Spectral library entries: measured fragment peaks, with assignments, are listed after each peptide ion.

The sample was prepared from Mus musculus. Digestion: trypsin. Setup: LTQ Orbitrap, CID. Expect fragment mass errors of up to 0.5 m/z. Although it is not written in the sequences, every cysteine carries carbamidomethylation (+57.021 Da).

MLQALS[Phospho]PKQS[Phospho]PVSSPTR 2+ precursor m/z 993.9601
460.23	5	y_4
513.36	2	?
529.29	2	?
547.28	4	y_5
566.50	2	?
608.96	2	?
625.93	3	?
725.61	2	?
743.32	11	y_7
744.19	2	y_7 13C
759.05	3	?
796.17	2	?
808.10	4	?
835.62	2	?
863.43	6	?
872.01	1	?
877.68	2	?
878.39	3	?
884.43	1	?
887.12	1	?
894.00	3	?
896.02	27	?
896.65	13	?
904.74	6	?
927.11	10	?
929.10	2	?
931.51	2	b_8-H2O
936.01	29	?
936.78	5	?
944.88	100	p-H3PO4++
945.50	32	?
946.58	1	?
949.35	2	?
951.80	2	?
954.09	3	?
955.37	3	?
957.83	3	?
961.04	5	?
967.65	2	?
969.90	4	?
970.54	2	?
975.84	12	?
976.50	6	?
979.83	2	?
981.85	2	?
1021.15	3	?
1029.63	2	?
1077.48	2	b_9
1146.36	8	b_10-H3PO4
1165.57	2	y_11-H3PO4
1166.61	2	y_10
1209.52	2	?
1263.54	9	y_11
1315.60	2	?
1332.42	2	?
1336.66	2	?
1342.72	2	b_12-H3PO4
1411.92	2	?
1412.55	1	?
1430.33	4	?
1441.57	1	?
1447.54	2	?
1527.17	3	?
1578.25	3	?
How sure: 0.98

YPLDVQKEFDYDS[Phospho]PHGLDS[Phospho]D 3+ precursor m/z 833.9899
318.01	2	?
432.88	1	?
460.48	1	?
488.08	1	?
489.35	1	?
547.39	1	?
587.33	1	?
588.24	1	?
609.92	1	?
618.61	7	?
621.93	1	?
691.14	1	?
701.47	2	b_18-H3PO4+++
706.13	1	?
715.39	1	?
716.23	2	?
723.59	2	?
727.47	1	?
734.07	4	b_18+++
736.21	14	?
737.05	2	?
747.08	3	?
757.43	19	b_12++
762.78	2	?
768.83	6	?
769.63	2	?
775.82	3	?
779.93	2	?
785.06	17	?
785.95	2	?
791.77	3	b_13-H3PO4++
792.38	2	?
795.77	17	?
801.68	100	p-H3PO4+++
804.67	1	?
820.20	3	y_7
845.42	1	?
850.24	2	?
889.06	2	?
892.34	1	?
902.89	1	?
909.71	2	?
927.32	2	?
949.41	2	?
958.19	4	b_15++
967.68	2	?
987.10	6	y_8
994.89	2	?
1007.37	2	?
1025.38	2	?
1028.14	1	?
1042.86	1	?
1043.73	2	?
1071.55	3	y_18-H3PO4++
1100.51	3	b_18++
1116.66	1	?
1120.13	2	?
1121.10	1	?
1144.21	1	?
1167.30	1	?
1168.77	3	y_19++
1265.31	4	y_10
How sure: 0.98